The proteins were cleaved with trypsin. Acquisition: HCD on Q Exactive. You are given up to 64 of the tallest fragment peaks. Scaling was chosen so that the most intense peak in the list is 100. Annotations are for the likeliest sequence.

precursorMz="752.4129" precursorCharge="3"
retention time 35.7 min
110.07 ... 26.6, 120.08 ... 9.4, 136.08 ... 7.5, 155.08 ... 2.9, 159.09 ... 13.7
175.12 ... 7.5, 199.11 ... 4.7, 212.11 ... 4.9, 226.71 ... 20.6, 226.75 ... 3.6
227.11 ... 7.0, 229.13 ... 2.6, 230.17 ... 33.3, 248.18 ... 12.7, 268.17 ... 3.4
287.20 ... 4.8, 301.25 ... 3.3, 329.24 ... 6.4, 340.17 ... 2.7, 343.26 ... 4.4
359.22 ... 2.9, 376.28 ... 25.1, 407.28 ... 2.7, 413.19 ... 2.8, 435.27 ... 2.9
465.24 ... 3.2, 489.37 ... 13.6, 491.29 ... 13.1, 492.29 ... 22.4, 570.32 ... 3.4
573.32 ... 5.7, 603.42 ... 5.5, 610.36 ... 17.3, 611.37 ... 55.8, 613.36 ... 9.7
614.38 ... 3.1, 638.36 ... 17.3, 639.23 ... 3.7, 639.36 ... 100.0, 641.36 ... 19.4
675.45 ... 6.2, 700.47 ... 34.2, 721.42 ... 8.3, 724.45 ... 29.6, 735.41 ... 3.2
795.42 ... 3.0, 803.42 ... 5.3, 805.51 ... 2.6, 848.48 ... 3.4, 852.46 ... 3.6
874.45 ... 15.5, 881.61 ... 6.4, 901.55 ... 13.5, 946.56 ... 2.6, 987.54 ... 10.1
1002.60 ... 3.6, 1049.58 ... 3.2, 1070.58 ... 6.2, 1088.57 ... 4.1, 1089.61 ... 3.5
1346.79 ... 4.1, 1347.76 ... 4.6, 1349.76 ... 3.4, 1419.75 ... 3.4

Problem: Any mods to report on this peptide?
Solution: Yes. On the peptide: a TMT 6/10/11-plex tag on the N-terminus and a TMT 6/10/11-plex tag on K17.

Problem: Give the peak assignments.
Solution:
376.28,y1 +K[TMT6plex]
489.37,y2 +L
675.45,y3 +W
901.55,y5 +PE
1002.60,y6 +T
638.36,y8^2+ +SW
359.22,b1 +[TMT6plex]-E
570.32,b4 +GPG
641.36,b5 +A
852.46,b8 +PGG
613.36,a5
159.09,W immonium
230.17,whole tag

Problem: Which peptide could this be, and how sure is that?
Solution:
1) [TMT6plex]-EGPGAPGGQSWTPEWLK[TMT6plex]	confident, 99%

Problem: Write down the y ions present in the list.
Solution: y1, y2, y3, y5, y6 and y8.

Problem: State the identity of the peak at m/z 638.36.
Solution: That's y8^2+ at m/z 638.36, in other words the last 8 residues (SWTPEWLK), charge 2+.